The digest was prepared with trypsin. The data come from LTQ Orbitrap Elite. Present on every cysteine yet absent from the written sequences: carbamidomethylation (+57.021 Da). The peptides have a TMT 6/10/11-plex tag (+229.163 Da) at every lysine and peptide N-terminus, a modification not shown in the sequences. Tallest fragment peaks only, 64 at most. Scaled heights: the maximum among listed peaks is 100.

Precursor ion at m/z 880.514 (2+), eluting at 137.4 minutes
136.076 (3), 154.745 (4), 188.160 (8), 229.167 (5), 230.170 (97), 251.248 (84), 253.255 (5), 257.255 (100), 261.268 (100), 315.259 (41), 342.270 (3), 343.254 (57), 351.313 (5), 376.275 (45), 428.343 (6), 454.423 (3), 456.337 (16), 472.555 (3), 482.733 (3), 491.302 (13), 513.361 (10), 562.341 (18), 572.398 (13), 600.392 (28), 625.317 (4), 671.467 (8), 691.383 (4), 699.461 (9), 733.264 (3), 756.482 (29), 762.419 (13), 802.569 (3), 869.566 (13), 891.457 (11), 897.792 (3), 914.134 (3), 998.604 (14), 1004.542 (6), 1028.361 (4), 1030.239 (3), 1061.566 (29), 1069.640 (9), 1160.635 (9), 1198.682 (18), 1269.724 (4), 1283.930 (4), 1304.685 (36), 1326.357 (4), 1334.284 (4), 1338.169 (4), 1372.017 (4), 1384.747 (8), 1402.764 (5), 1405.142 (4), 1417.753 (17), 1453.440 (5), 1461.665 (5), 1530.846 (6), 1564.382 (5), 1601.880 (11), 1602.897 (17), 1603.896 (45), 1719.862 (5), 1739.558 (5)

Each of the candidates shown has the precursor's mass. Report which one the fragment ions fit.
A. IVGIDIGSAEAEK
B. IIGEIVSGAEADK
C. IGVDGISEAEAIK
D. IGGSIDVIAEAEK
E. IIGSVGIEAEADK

E, sequence IIGSVGIEAEADK. Matched b and y ion counts: 4 for A, 15 for B, 4 for C, 4 for D and 22 for E.

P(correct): 99%
Fragment annotation: 230.170 -> cleaved tag, 343.254 -> b1, 376.275 -> y1, 315.259 -> a1, 1304.685 -> y11, 1061.566 -> y8, 756.482 -> b6, 600.392 -> b4, 562.341 -> y3, 1198.682 -> b10, 456.337 -> b2, 998.604 -> b8, 762.419 -> y5, 491.302 -> y2, 869.566 -> b7, 572.398 -> a4, 891.457 -> y6, 513.361 -> b3, 699.461 -> b5, 1069.640 -> b9, 1160.635 -> y9, 1384.747 -> b12, 671.467 -> a5, 1004.542 -> y7, 428.343 -> a2, 691.383 -> y4, 1269.724 -> b11